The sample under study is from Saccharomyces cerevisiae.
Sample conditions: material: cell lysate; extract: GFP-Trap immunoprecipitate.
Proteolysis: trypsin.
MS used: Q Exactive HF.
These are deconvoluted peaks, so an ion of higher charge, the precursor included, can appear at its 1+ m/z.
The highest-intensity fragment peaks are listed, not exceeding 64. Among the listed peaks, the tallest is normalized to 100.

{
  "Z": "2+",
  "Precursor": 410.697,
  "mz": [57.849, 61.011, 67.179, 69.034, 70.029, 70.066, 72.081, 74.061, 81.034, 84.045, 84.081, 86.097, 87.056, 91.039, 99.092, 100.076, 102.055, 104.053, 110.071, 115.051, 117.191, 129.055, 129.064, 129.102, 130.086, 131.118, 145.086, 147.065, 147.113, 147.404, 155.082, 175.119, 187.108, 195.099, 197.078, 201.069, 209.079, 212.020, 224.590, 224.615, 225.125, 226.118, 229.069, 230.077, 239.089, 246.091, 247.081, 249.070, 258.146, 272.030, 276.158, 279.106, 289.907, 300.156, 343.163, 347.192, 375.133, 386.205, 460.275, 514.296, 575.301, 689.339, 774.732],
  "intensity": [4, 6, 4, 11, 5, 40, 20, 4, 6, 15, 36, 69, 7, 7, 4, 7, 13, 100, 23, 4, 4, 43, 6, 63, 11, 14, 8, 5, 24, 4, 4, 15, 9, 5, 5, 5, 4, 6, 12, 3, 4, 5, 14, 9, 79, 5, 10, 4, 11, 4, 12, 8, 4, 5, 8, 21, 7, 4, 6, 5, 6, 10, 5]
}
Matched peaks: y1 +K at 147.113 | y2 +E at 276.158 | y3 +A at 347.192 | y4 +I at 460.275 | y5 +D at 575.301 | y6 +N at 689.339 | b2 +MN at 246.091 | y1-18 at 129.102 | y1-17 at 130.086 | y2-18 at 258.146 | DIA internal at 300.156 | NDI internal at 343.163 | imm E-18 at 84.045 | imm K-17 at 84.081 | imm L/I at 86.097 | imm N at 87.056 | imm E at 102.055 | imm M at 104.053
Best candidate: MNDIAEK [confident]
Modifications: none; Matched intensity: 48%; Cleavages seen: 6 of 6; Order not shown by the fragments: none